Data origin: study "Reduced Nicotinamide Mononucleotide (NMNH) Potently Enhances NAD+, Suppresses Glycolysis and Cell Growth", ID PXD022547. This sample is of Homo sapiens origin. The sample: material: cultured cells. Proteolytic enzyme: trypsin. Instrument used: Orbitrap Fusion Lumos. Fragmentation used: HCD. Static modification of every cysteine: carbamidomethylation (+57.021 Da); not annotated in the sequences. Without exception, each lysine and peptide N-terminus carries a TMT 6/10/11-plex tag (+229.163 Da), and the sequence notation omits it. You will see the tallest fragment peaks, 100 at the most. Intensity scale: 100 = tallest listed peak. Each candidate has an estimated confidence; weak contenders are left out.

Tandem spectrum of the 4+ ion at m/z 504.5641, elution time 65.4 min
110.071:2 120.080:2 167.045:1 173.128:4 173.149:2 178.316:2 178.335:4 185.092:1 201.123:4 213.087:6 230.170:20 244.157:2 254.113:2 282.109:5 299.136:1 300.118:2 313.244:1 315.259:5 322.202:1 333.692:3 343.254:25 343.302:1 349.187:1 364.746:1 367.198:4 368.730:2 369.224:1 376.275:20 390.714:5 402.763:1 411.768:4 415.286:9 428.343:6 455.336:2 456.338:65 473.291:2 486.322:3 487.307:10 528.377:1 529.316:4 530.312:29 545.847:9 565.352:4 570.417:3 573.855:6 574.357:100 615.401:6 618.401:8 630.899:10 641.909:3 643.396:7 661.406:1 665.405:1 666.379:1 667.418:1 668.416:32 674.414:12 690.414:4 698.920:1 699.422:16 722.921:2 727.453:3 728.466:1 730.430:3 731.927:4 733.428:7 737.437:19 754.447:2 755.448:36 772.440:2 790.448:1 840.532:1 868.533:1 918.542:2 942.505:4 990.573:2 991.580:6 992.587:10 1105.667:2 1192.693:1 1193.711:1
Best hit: LIPDSIGKDIEK
Conf.: near certain, 99%
Chemical formula: C83[13C]12H162N17[15N]3O26
Calculated mass: 2014.2283 Da
Mass error: -0.5 ppm
Share of listed intensity explained: 83%
Organism: Homo sapiens
Neutral mass: 2014.227 Da
Fragment ions:
376.28  y1
618.40  y3
733.43  y4
545.85  y5²⁺
574.36  y6²⁺
630.90  y7²⁺
674.41  y8²⁺
731.93  y9²⁺
343.25  b1
456.34  b2
668.42  b4
755.45  b5
868.53  b6
641.91  b8²⁺
699.42  b9²⁺
487.31  y2-H2O
244.16  y2-H2O²⁺
565.35  y6-H2O²⁺
665.41  y8-H2O²⁺
722.92  y9-H2O²⁺
737.44  b5-H2O
690.41  b9-H2O²⁺
315.26  a1
428.34  a2
727.45  a5
840.53  a6
173.13  int. SI-CO
185.09  int. PD-CO
201.12  int. SI
213.09  int. PD
282.11  int. PDS-H2O
300.12  int. PDS
415.29  int. GK
473.29  int. KD
530.31  int. GKD
615.40  int. SIGK
643.40  int. IGKD
230.17  whole tag